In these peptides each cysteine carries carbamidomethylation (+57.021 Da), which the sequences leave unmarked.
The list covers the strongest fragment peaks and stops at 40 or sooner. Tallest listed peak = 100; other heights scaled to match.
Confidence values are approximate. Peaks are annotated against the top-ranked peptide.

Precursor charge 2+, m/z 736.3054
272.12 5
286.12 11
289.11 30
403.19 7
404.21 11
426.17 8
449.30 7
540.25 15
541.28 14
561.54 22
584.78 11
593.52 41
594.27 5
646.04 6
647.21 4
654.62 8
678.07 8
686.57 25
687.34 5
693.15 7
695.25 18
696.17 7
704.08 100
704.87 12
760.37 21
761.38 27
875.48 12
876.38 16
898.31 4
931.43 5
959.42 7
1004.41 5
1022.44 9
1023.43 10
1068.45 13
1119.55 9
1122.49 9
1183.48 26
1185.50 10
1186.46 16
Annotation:
y2-NH3	272.12
b2	286.12
y2	289.11
y3	404.21
b3	449.30
y4	541.28
y9-H2O++	584.78
y9++	593.52
b5-H2O	693.15
y5	704.08
y6	761.38
y7	876.38
b7	931.43
y8	1023.43
b8	1068.45
b9	1183.48
y9	1186.46
Match: VWYM[Oxidation]DGYHN[Deamidated]NR - firm, 98%
PTMs: oxidation on M4 and deamidation on N9
Theoretical neutral mass: 1470.5986 Da
Mass error: -1.6 ppm
Matched intensity: 59%
Observed mass: 1470.596 Da

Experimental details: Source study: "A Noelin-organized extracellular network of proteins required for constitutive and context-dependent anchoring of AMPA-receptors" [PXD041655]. Organisms in this study: Mus musculus and Rattus norvegicus. Recorded for this sample: method: Orbitrap Elite, nanoLC-MS/MS, CID top-10, positive; genotype: wild type; treatment: affinity purification with anti-His-tag antibody. Proteins were digested with trypsin. Precursors were fragmented using CID. Low-resolution MS/MS; allow 0.5 m/z on fragment masses.